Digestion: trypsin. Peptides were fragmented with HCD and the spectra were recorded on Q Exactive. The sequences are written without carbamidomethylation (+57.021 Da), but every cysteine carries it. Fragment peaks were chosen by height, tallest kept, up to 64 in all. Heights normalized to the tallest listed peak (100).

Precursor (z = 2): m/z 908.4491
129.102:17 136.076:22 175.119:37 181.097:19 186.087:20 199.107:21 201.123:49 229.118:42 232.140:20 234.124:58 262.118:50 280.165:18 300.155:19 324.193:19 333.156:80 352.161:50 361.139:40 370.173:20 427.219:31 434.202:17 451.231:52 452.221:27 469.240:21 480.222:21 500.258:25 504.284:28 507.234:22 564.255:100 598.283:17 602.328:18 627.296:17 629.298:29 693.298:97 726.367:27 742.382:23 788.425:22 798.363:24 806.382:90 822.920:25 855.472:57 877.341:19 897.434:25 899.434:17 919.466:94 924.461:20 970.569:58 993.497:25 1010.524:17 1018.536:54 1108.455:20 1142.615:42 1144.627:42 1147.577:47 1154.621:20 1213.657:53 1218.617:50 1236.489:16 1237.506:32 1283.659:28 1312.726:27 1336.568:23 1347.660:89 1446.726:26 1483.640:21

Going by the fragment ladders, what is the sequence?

Charge 2+ and m/z 908.4491 put the neutral mass of the precursor at 1814.884 Da.

From a start of water plus a proton (19.018), the y ions read from the C-terminal end:
y1 175.119: +156.101 = R
y2 232.140: +57.021 = G
y? 507.234: +275.094 = perhaps M(+15.99) + Q (order unknown)
y? 564.255: +57.021 = G
y? 693.298: +129.043 = E
y? 806.382: +113.084 = L/I
y? 919.466: +113.084 = L/I
y? 1018.536: +99.070 = V
y? 1147.577: +129.041 = E
y? 1218.617: +71.040 = A
y? 1347.660: +129.043 = E
y? 1446.726: +99.066 = V
What remains between the final y ion and the whole peptide (MH+)? 369.16 = a gap (residues unknown)

b ladder, starting at 1.007 for a proton, read from the N-terminus:
b? 370.173: +369.166 = a gap (residues unknown)
b? 469.240: +99.067 = V
b? 598.283: +129.043 = E
b? 798.363: +200.080 = perhaps A + E (order unknown)
b? 897.434: +99.071 = V
b? 1010.524: +113.090 = L/I

What the steps support is <gap 369.166>VEAEVLLEG<gap 275.094>GR; they leave the rest open. L is written for L/I.

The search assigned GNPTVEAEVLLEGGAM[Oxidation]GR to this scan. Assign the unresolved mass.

- GNPT: calculated 369.165, observed 369.166
- GAM[Oxidation]: calculated 275.094, observed 275.094
The peptide's calculated mass is 1814.883 Da.

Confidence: 99%
Annotation: y1+ (175.119), PT-H2O internal (181.097), GGA internal (186.087), PT internal (199.107), TV internal (201.123), VE internal (229.118), y2+ (232.140), VEA internal (300.155), b4-H2O+ (352.161), b4+ (370.173), PTVE internal (427.219), b5-H2O+ (451.231), b5+ (469.240), y6-CH4SO+ (500.258), y5+ (507.234), y6+ (564.255), b6+ (598.283), PTVEAE internal (627.296), y7-CH4SO+ (629.298), y7+ (693.298), y8-CH4SO+ (742.382), b8+ (798.363), y8+ (806.382), y16++ (822.920), y9-CH4SO+ (855.472), b9+ (897.434), y9+ (919.466), b10-NH3+ (993.497), b10+ (1010.524), y10+ (1018.536), y11+ (1147.577), y12-CH4SO+ (1154.621), y12+ (1218.617), y13-CH4SO+ (1283.659), y13+ (1347.660), y14+ (1446.726)